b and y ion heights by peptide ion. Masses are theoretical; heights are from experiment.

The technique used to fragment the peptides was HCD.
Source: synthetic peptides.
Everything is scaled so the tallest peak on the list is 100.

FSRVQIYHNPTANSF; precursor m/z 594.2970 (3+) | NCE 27
166.0863 = 100 <y1>
235.1077 = 11 <b2>
253.1183 = 33 <y2>
367.1612 = 3 <y3>
516.2747 = 7 <b8^2>
573.2961 = 66 <b9^2>
621.8226 = 7 <b10^2>
672.3464 = 44 <b11^2>
707.8649 = 53 <b12^2>
731.4199 = 5 <b6>
764.8864 = 83 <b13^2>
808.4024 = 51 <b14^2>
894.4832 = 4 <b7>
1031.5421 = 9 <b8>
1145.5851 = 18 <b9>

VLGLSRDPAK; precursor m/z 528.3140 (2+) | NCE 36
147.1128 = 20 <y1>
213.1598 = 14 <b2>
218.1499 = 10 <y2>
270.1812 = 10 <b3>
315.2027 = 47 <y3>
383.2653 = 1 <b4>
393.7271 = 1 <y7^2>
422.2378 = 4 <y8^2>
430.2296 = 1 <y4>
478.7798 = 12 <y9^2>
586.3307 = 2 <y5>
673.3628 = 13 <y6>
741.4254 = 47 <b7>
786.4468 = 7 <y7>
838.4781 = 1 <b8>
843.4683 = 100 <y8>
909.5153 = 9 <b9>
956.5524 = 20 <y9>

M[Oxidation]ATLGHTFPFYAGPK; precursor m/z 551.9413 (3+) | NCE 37
147.1128 = 5 <y1>
219.0798 = 15 <b2>
244.1656 = 25 <y2>
301.1870 = 42 <y3>
314.1496 = 3 <b6^2>
320.1275 = 2 <b3>
364.6734 = 2 <b7^2>
372.2242 = 30 <y4>
390.2080 = 17 <y7^2>
535.2875 = 38 <y5>
582.7955 = 3 <y10^2>
611.3062 = 3 <y11^2>
627.2919 = 2 <b6>
667.8482 = 2 <y12^2>
682.3559 = 26 <y6>
718.3721 = 2 <y13^2>
779.4086 = 100 <y7>
926.4771 = 27 <y8>
1027.5248 = 22 <y9>
1164.5836 = 1 <y10>
1221.6051 = 2 <y11>

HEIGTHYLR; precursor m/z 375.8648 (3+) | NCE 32
175.1190 = 53 <y1>
267.1088 = 43 <b2>
288.2030 = 35 <y2>
294.6663 = 44 <y4^2>
338.1641 = 5 <b6^2>
345.1901 = 7 <y5^2>
373.7008 = 13 <y6^2>
380.1928 = 8 <b3>
430.2429 = 8 <y7^2>
437.2143 = 8 <b4>
451.2664 = 100 <y3>
494.7642 = 2 <y8^2>
538.2620 = 14 <b5>
588.3253 = 26 <y4>
675.3209 = 2 <b6>
689.3729 = 7 <y5>
746.3944 = 30 <y6>

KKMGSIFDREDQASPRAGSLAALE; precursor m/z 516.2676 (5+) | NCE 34
129.1022 = 28 <b2^2>
148.0604 = 100 <y1>
257.1972 = 11 <b2>
261.1445 = 19 <y2>
323.1913 = 1 <b6^2>
332.1816 = 1 <y3>
388.2377 = 4 <b3>
436.5519 = 1 <b11^3>
445.2592 = 1 <b4>
479.2381 = 2 <b12^3>
502.9172 = 1 <b13^3>
532.2895 = 2 <b9^2>
532.2912 = 2 <b5>
596.8108 = 1 <b10^2>
616.3124 = 1 <b16^3>
639.9915 = 1 <b17^3>
645.3752 = 1 <b6>
654.3243 = 7 <b11^2>
658.9987 = 1 <b18^3>
682.6799 = 7 <y19^3>
688.0093 = 39 <b19^3>
711.6906 = 1 <y20^3>
718.3536 = 3 <b12^2>
725.7040 = 52 <b20^3>
730.6977 = 2 <y21^3>
749.3831 = 64 <b21^3>
753.8721 = 2 <b13^2>
773.0621 = 17 <b22^3>
797.3881 = 1 <b14^2>
893.4399 = 2 <y17^2>
907.4706 = 1 <b8>
1023.5162 = 1 <y19^2>
1031.5104 = 8 <b19^2>
1088.0524 = 2 <b20^2>
1095.5430 = 3 <y21^2>
1123.5709 = 3 <b21^2>

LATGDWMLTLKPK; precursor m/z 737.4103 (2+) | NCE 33
147.1128 = 11 <y1>
185.1284 = 59 <b2>
244.1656 = 100 <y2>
286.1761 = 11 <b3>
372.2605 = 38 <y3>
458.2245 = 8 <b5>
485.3446 = 12 <y4>
508.8017 = 7 <y8^2>
566.3152 = 6 <y9^2>
586.3923 = 35 <y5>
594.8259 = 8 <y10^2>
644.3038 = 4 <b6>
645.3497 = 34 <y11^2>
680.8683 = 14 <y12^2>
699.4763 = 45 <y6>
775.3444 = 6 <b7>
830.5168 = 39 <y7>
888.4284 = 4 <b8>
989.4761 = 4 <b9>
1016.5961 = 29 <y8>
1131.6230 = 12 <y9>
1188.6445 = 24 <y10>
1289.6923 = 26 <y11>
1360.7294 = 6 <y12>

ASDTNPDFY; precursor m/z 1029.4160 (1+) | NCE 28
159.0764 = 1 <b2>
182.0812 = 1 <y1>
274.1034 = 3 <b3>
329.1496 = 20 <y2>
375.1510 = 7 <b4>
444.1765 = 10 <y3>
489.1940 = 16 <b5>
541.2293 = 100 <y4>
586.2467 = 3 <b6>
655.2722 = 6 <y5>
701.2737 = 5 <b7>
756.3199 = 1 <y6>
848.3421 = 10 <b8>
871.3469 = 1 <y7>

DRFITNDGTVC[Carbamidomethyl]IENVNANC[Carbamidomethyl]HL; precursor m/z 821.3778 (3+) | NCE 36
132.1019 = 13 <y1>
215.0994 = 11 <y3^2>
269.1608 = 100 <y2>
272.1353 = 18 <b2>
419.2037 = 11 <b3>
429.1915 = 53 <y3>
510.7409 = 13 <b9^2>
532.2878 = 50 <b4>
543.2344 = 41 <y4>
614.2715 = 33 <y5>
633.3355 = 25 <b5>
728.3145 = 90 <y6>
747.3784 = 33 <b6>
827.3829 = 27 <y7>
862.4053 = 51 <b7>
919.4268 = 30 <b8>
941.4258 = 36 <y8>
1020.4745 = 68 <b9>
1070.4684 = 36 <y9>
1119.5430 = 58 <b10>
1183.5525 = 13 <y10>
1279.5736 = 27 <b11>

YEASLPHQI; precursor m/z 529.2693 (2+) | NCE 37
132.1019 = 3 <y1>
260.1605 = 18 <y2>
293.1132 = 68 <b2>
364.1503 = 5 <b3>
397.2194 = 44 <y3>
494.2722 = 100 <y4>
607.3562 = 8 <y5>
694.3882 = 7 <y6>
765.4254 = 22 <y7>
894.4680 = 6 <y8>